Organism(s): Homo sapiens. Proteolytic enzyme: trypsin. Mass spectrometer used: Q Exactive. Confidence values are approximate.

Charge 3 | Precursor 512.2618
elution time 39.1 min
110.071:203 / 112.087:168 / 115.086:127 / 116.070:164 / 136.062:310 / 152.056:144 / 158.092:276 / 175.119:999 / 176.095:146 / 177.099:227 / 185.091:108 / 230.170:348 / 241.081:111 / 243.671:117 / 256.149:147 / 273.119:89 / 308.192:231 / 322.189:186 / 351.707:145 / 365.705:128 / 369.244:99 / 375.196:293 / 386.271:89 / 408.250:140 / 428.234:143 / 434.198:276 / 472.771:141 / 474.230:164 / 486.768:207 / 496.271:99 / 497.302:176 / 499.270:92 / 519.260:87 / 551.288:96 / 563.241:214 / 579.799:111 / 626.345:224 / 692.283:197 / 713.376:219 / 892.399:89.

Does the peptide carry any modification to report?
Yes, the peptide is modified: a TMT 6/10/11-plex tag on the N-terminus.

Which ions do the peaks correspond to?
112.087	R-NH3 immonium
158.092	y1-NH3
175.119	y1
230.170	cleaved tag
273.119	y2-NH3
322.189	b3++
365.705	b4++
386.271	b1
434.198	y4
486.768	b6++
497.302	b2-NH3
551.288	b7++
563.241	y5
579.799	b8++
626.345	b3-NH3
692.283	y6
713.376	b4-NH3
892.399	y8

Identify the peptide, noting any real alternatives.
(+229.16)-RQESLEEGSDR
Match confidence: confident, 99%

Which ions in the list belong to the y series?
y1, y4, y5, y6 and y8.

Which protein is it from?
Rho guanine nucleotide exchange factor 18 (ARHGEF18, Q6ZSZ5), residues 513 to 523.